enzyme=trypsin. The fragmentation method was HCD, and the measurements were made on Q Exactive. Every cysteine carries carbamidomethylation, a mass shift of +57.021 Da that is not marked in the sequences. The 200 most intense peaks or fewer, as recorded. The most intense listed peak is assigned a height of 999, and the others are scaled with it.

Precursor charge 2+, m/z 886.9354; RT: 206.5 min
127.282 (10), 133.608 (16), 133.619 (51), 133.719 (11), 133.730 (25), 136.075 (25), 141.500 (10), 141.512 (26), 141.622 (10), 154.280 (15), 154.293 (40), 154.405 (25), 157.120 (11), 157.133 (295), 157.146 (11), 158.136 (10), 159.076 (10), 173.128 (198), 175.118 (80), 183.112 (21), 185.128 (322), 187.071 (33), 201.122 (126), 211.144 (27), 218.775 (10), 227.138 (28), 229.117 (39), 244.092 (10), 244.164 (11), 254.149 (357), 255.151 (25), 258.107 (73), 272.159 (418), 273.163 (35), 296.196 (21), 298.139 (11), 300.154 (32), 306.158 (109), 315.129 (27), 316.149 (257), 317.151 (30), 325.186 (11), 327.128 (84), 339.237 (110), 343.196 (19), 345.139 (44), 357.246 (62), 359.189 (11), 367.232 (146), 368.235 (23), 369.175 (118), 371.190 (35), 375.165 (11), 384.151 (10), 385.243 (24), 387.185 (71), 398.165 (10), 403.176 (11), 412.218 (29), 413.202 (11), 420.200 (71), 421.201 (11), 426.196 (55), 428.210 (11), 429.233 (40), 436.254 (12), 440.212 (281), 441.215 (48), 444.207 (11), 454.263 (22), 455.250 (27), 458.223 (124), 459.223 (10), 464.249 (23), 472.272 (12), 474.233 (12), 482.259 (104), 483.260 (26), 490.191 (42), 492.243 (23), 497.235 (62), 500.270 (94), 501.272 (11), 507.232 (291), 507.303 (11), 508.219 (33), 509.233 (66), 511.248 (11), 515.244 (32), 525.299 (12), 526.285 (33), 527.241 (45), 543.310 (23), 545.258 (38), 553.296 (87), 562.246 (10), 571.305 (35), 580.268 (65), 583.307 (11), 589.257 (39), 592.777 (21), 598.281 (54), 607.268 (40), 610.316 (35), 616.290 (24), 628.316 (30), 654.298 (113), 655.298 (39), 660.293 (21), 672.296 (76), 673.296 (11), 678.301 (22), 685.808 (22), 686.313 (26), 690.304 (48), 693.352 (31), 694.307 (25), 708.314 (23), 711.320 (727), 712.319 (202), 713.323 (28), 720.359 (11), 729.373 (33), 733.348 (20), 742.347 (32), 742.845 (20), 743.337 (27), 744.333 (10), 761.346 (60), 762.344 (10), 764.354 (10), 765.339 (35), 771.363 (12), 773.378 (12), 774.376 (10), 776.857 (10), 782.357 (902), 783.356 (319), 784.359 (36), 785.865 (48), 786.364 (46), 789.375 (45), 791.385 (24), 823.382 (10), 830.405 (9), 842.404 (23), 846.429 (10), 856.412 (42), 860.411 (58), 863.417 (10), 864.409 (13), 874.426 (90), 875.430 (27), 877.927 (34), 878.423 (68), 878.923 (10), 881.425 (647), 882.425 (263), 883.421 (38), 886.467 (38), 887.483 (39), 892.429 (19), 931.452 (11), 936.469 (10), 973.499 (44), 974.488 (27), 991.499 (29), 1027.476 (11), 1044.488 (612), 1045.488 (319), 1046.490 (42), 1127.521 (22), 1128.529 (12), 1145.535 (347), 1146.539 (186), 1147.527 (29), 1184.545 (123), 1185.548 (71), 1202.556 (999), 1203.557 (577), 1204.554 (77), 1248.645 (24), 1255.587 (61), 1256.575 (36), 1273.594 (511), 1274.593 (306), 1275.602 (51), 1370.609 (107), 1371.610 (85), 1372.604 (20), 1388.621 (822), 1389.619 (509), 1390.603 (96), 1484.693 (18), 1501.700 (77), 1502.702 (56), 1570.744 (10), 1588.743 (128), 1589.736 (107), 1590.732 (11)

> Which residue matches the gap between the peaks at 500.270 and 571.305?
The gap comes to 71.035. The residue that fits is alanine (A), residue mass 71.037.

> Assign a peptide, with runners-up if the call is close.
ALSIDAGTYVAGFSNMR
Assignment confidence: 99%
Next best: nothing close

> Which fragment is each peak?
175.118 = y1; 306.158 = y2; 420.200 = y3; 507.232 = y4; 654.298 = y5; 711.320 = y6; 782.357 = y7; 881.425 = y8; 1044.488 = y9; 1145.535 = y10; 1202.556 = y11; 1273.594 = y12; 1388.621 = y13; 1501.700 = y14; 1588.743 = y15; 185.128 = b2; 272.159 = b3; 385.243 = b4; 500.270 = b5; 571.305 = b6; 729.373 = b8; 892.429 = b9; 991.499 = b10; 403.176 = y3-NH3; 764.354 = y7-H2O; 863.417 = y8-H2O; 1127.521 = y10-H2O; 1184.545 = y11-H2O; 592.777 = y11-H2O(2+); 1255.587 = y12-H2O; 1256.575 = y12-NH3; 1370.609 = y13-H2O; 685.808 = y13-H2O(2+); 742.347 = y14-H2O(2+); 785.865 = y15-H2O(2+); 842.404 = y16-H2O(2+); 254.149 = b3-H2O; 367.232 = b4-H2O; 482.259 = b5-H2O; 553.296 = b6-H2O; 610.316 = b7-H2O; 874.426 = b9-H2O; 973.499 = b10-H2O; 157.133 = a2; 244.164 = a3; 357.246 = a4; 472.272 = a5; 543.310 = a6; 877.927 = precursor-H2O(2+); 878.423 = precursor-NH3(2+); 159.076 = internal-GT; 173.128 = internal-LS-CO; 183.112 = internal-LS-H2O; 187.071 = internal-DA; 201.122 = internal-LS; 229.117 = internal-ID; 244.092 = internal-DAG; 298.139 = internal-SID-H2O; 300.154 = internal-IDA; 316.149 = internal-SID; 345.139 = internal-DAGT; 387.185 = internal-SIDA; 429.233 = internal-LSID; 136.075 = imm Y; 158.136 = a2 M+1; 255.151 = b3-H2O M+1; 273.163 = b3 M+1; 317.151 = internal-SID M+1; 368.235 = b4-H2O M+1; 421.201 = y3 M+1; 483.260 = b5-H2O M+1; 501.272 = b5 M+1; 655.298 = y5 M+1; 686.313 = y13-H2O(2+) M+1; 712.319 = y6 M+1; 713.323 = y6 M+2; 742.845 = y14-H2O(2+) M+1; 783.356 = y7 M+1; 784.359 = y7 M+2; 786.364 = y15-H2O(2+) M+1; 875.430 = b9-H2O M+1; 878.923 = precursor-NH3(2+) M+1; 882.425 = y8 M+1; 883.421 = y8 M+2; 1045.488 = y9 M+1; 1046.490 = y9 M+2; 1128.529 = y10-H2O M+1; 1146.539 = y10 M+1; 1185.548 = y11-H2O M+1; 1203.557 = y11 M+1; 1204.554 = y11 M+2; 1274.593 = y12 M+1; 1275.602 = y12 M+2; 1371.610 = y13-H2O M+1; 1372.604 = y13-H2O M+2; 1389.619 = y13 M+1; 1502.702 = y14 M+1; 1589.736 = y15 M+1; 1590.732 = y15 M+2

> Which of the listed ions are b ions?
b2, b3, b4, b5, b6, b8, b9 and b10.